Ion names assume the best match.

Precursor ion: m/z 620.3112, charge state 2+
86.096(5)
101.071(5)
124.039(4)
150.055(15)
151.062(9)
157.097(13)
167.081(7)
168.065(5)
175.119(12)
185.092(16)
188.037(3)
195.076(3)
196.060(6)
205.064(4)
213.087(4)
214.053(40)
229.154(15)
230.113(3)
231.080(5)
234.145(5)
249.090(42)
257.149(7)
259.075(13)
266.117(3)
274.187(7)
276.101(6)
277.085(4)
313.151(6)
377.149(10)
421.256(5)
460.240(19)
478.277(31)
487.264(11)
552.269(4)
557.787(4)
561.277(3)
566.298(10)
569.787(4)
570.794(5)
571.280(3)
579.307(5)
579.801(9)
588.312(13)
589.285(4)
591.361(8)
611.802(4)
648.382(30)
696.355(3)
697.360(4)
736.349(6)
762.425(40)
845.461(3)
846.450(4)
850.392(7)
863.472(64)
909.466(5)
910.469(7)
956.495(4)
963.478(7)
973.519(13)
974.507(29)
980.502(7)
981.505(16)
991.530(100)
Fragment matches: {"y1 +R": 175.119, "y2 +V": 274.187, "y3 +F": 421.256, "y4 +G": 478.277, "y5 +L": 591.361, "y6 +G": 648.382, "y7 +N": 762.425, "y8 +T": 863.472, "y9 +Q": 991.530, "y10++ +M[+15.9949]": 569.787, "b2 +TM[+15.9949]": 249.090, "b3 +Q": 377.149, "y8-H2O": 845.461, "y8-NH3": 846.450, "y9-H2O": 973.519, "y9-NH3": 974.507, "y9-H2O++": 487.264, "y10-NH3++": 561.277, "b2-CH4SO": 185.092, "b2-H2O": 231.080, "b3-CH4SO": 313.151, "p-CH4SO++": 588.312, "p-NH3++": 611.802, "int QT": 230.113, "int M[+15.9949]Q": 276.101, "imm(L/I)": 86.096, "imm(Q)": 101.071}
Best candidate: TM[+15.9949]QTNGLGFVR (0.99)
Share of listed intensity explained: 62% | Bonds covered: 10 of 10 | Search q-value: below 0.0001
Probable second peptide in the scan: EM[+15.9949]LNFEPESK (2+, m/z 620.28): y2 234.145, b2 277.085, y4 460.240, y5 589.285, y6 736.349, y7 850.392, y8 963.478

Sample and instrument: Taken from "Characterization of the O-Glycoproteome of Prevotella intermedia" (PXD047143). The sample was obtained from Prevotella intermedia ATCC 25611 = DSM 20706. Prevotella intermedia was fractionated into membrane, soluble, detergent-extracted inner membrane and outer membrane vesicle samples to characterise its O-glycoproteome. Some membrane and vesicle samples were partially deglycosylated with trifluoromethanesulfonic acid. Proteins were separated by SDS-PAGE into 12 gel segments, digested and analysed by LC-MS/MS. Sample details: strain: ATCC 25611. Proteins were digested with trypsin. The data come from Orbitrap Fusion Lumos.